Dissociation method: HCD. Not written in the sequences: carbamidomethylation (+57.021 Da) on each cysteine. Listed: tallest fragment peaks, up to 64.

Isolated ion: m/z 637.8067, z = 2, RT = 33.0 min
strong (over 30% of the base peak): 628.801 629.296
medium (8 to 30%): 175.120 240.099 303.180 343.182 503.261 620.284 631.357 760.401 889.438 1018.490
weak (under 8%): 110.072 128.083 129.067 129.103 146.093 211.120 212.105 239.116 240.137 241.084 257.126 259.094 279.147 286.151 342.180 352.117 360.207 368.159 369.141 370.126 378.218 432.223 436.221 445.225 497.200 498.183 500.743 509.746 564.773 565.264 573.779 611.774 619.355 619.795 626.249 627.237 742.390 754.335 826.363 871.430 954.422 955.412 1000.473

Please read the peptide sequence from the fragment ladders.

Neutral precursor mass: 1273.599 Da, from m/z 637.8067 at charge 2+.

y fragments, read from the C-terminus, starting with one water and one proton (19.018):
y1 175.120: +156.102 = R
y2 303.180: +128.060 = Q
y3 432.223: +129.043 = E
y4 503.261: +71.038 = A
y5 631.357: +128.096 = K
y6 760.401: +129.044 = E
y7 889.438: +129.037 = E
y8 1018.490: +129.052 = E
Last y ion to MH+: 256.12 = maybe Q + Q

Together the steps give <256.12>EEEKAEQR, with each open stretch written as its mass.

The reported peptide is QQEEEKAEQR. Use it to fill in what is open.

256.12 = QQ (calculated 256.117)
The peptide's calculated mass is 1273.590 Da.

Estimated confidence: very high
Peak assignments: 629.30: p-NH3^2+, 628.80: p-H2O^2+, 303.18: y2, 1018.49: y8, 503.26: y4, 631.36: y5, 240.10: b2-NH3, 175.12: y1, 760.40: y6, 889.44: y7, 432.22: y3, 239.12: b2-H2O, 369.14: b3-NH3, 259.09: EE internal, 565.26: y9-NH3^2+, 955.41: b8-NH3, 954.42: b8-H2O, 498.18: b4-NH3, 257.13: b2, 1000.47: y8-H2O, 241.08: EE-H2O internal, 564.77: y9-H2O^2+, 436.22: y7-H2O^2+, 368.16: b3-H2O, 500.74: y8-H2O^2+, 573.78: y9^2+, 871.43: y7-H2O, 826.36: b7-NH3, 286.15: y2-NH3, 626.25: b5-H2O, 497.20: b4-H2O, 509.75: y8^2+, 445.23: y7^2+, 742.39: y6-H2O, 627.24: b5-NH3, 754.34: b6-H2O